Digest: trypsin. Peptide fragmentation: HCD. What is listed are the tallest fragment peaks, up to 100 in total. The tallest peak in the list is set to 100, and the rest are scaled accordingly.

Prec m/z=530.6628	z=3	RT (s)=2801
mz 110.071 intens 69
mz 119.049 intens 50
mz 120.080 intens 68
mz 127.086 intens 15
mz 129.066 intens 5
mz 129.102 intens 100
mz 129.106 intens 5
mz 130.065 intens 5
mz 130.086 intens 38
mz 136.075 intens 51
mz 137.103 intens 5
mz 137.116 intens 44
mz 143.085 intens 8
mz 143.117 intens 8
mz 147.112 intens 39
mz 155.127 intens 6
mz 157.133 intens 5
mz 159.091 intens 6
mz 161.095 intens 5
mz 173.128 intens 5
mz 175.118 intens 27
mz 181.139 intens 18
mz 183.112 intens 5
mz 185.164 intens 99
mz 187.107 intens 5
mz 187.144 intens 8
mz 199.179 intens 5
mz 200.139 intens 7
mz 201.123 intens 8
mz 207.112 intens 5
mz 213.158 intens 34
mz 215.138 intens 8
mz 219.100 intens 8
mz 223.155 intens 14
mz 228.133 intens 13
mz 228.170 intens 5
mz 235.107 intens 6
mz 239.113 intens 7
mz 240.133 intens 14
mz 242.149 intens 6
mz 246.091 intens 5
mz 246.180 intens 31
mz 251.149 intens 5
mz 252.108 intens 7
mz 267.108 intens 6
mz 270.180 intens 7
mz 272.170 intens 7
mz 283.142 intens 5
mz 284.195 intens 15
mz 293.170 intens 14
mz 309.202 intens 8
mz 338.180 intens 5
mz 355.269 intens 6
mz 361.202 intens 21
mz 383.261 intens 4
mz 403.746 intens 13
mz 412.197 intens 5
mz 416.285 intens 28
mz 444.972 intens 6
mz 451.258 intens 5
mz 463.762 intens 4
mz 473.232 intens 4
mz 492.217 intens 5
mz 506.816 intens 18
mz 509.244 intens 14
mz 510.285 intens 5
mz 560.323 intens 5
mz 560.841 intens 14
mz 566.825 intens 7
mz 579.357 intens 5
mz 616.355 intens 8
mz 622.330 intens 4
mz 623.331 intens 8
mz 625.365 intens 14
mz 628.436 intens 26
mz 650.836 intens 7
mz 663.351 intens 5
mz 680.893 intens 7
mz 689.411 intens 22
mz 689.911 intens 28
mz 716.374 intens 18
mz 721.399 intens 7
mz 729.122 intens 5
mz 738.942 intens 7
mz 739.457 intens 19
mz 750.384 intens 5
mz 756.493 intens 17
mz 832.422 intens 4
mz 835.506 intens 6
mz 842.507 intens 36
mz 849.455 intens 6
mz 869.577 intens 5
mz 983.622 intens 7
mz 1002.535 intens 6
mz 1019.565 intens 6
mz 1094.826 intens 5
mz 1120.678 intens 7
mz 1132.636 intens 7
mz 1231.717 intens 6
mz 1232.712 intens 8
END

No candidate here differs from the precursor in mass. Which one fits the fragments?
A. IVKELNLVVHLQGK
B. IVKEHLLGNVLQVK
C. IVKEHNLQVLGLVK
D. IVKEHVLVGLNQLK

Which one? C, IVKEHNLQVLGLVK. Matched ions (b and y): 7 for A, 9 for B, 17 for C and 8 for D.

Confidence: near certain
Ions assigned:
mz,ion
110.071,imm(H)
129.102,y1-H2O
130.086,y1-NH3
147.112,y1
185.164,a2
213.158,b2
228.170,y2-H2O
246.180,y2
270.180,internal-VLG
284.195,internal-LGL
361.202,b6²⁺
383.261,internal-VLGL
416.285,y4
509.244,internal-KEHN
560.841,y10²⁺
616.355,b11²⁺
625.365,y11²⁺
628.436,y6
680.893,y12-NH3²⁺
689.411,y12²⁺
689.911,y12²⁺ isotope
721.399,b6
738.942,y13²⁺
756.493,y7
869.577,y8
983.622,y9
1120.678,y10
1231.717,b11
1232.712,b11 isotope